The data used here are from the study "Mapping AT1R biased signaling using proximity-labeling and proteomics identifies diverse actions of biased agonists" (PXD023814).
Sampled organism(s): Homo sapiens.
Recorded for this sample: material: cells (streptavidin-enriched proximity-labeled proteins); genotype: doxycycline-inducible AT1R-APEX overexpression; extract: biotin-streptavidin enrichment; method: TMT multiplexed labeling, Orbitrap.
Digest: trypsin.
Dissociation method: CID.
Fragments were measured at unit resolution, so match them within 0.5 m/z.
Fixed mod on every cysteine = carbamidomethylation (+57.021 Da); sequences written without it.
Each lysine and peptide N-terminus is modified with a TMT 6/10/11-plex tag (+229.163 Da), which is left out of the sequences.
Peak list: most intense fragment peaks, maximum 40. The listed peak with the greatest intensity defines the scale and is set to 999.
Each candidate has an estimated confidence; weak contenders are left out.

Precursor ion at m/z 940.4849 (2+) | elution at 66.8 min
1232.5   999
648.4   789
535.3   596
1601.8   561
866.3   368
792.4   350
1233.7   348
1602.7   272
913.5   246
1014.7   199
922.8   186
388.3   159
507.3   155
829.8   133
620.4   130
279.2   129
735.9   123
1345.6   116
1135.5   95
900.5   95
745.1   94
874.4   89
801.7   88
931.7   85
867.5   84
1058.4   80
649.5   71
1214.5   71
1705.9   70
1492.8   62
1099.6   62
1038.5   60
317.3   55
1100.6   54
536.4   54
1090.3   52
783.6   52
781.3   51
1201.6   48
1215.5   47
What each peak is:
b1 317.3
b2 388.3
a3 507.3
b3 535.3
b3 13C 536.4
a4 620.4
b4 648.4
b4 13C 649.5
y7 866.3
y7 13C 867.5
parent-18^2 931.7
b8 1014.7
y9 1038.5
y10 1135.5
y11-18 1214.5
y11 1232.5
y11 13C 1233.7
y12 1345.6
y13 1492.8
b14 1705.9
Suggested sequence: SAFLPPGDFLVCGDR
Estimated probability: 0.99
PTMs: only the fixed ones
Elemental formula: C82[13C]4H131N20[15N]O24S
Mass error: +2.7 ppm
Bonds covered: 8 of 14
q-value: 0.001
Protein's organism: Homo sapiens
Specificity: one end was not made by the enzyme
Residues the ladder does not order: G7-D8, F9-D14